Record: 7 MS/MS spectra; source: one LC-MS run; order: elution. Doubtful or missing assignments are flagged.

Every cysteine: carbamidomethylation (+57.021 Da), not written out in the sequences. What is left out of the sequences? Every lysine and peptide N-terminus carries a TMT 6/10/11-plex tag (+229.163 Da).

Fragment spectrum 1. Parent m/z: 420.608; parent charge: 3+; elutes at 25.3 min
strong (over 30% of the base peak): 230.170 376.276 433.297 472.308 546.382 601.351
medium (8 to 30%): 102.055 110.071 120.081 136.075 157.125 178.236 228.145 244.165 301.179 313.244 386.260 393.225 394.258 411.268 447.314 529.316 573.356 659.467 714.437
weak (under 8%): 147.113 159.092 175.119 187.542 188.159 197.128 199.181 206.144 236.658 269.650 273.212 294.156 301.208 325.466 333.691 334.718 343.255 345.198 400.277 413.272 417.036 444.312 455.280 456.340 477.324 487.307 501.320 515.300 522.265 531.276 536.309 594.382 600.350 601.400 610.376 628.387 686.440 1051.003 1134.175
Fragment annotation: nothing assigned
Best candidate: none found

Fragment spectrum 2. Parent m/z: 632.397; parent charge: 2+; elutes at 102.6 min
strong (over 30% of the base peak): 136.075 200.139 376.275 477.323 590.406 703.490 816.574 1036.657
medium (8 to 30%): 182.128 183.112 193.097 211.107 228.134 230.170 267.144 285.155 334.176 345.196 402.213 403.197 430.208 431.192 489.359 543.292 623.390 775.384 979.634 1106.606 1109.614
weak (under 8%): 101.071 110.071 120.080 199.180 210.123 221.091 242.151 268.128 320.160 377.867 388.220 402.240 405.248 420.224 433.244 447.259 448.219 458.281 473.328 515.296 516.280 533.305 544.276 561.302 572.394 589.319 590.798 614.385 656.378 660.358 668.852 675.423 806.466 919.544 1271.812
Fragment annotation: nothing assigned
Best candidate: unassigned

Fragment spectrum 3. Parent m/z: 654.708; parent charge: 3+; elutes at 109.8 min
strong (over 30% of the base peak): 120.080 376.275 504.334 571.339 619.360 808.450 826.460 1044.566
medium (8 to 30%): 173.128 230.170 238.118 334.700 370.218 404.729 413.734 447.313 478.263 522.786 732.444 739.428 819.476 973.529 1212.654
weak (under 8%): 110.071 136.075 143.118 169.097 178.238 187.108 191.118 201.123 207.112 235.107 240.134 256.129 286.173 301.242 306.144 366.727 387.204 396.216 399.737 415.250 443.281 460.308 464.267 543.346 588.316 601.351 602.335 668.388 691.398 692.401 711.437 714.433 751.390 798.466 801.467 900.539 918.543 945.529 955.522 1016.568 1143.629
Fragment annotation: nothing assigned
Best candidate: unassigned

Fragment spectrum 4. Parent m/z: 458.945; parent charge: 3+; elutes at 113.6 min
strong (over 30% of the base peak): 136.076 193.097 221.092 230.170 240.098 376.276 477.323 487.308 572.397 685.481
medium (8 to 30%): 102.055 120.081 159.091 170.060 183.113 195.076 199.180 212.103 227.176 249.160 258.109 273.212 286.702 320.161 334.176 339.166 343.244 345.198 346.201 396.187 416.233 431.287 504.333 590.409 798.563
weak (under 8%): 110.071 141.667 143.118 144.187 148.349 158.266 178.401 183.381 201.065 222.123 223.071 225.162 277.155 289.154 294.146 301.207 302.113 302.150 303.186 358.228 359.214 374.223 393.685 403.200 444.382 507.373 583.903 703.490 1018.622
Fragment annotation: nothing assigned
Best candidate: unknown

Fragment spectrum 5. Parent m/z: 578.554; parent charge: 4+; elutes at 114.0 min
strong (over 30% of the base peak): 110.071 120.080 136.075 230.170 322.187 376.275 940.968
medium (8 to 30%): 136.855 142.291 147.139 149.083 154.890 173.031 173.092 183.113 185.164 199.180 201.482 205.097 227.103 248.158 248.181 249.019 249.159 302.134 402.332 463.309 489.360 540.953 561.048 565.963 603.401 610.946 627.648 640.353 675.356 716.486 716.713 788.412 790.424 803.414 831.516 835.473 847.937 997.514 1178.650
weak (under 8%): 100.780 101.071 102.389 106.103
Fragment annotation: nothing assigned
Best candidate: not identified

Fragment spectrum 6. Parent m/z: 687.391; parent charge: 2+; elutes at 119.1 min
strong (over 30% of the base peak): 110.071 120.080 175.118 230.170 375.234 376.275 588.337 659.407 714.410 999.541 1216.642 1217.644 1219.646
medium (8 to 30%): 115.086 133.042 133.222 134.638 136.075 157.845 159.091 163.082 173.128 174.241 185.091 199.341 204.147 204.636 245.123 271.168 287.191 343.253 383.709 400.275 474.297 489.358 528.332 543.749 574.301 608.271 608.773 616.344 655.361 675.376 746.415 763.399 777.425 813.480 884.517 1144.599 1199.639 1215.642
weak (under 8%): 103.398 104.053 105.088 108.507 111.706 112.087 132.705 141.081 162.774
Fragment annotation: nothing assigned
Best candidate: no reliable match

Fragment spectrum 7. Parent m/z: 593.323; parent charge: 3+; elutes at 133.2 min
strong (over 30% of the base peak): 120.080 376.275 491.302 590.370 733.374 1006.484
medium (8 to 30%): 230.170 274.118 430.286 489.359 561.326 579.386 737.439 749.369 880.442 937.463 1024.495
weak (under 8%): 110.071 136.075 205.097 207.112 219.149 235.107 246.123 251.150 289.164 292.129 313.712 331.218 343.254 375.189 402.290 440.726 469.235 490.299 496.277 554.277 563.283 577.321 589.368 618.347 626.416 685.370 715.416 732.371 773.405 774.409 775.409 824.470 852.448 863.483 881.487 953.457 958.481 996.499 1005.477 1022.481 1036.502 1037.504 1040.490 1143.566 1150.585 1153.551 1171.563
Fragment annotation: nothing assigned
Best candidate: no peptide assigned

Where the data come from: The sample was taken from Felis catus. Cleaved with trypsin. The instrument used was Orbitrap Fusion Lumos.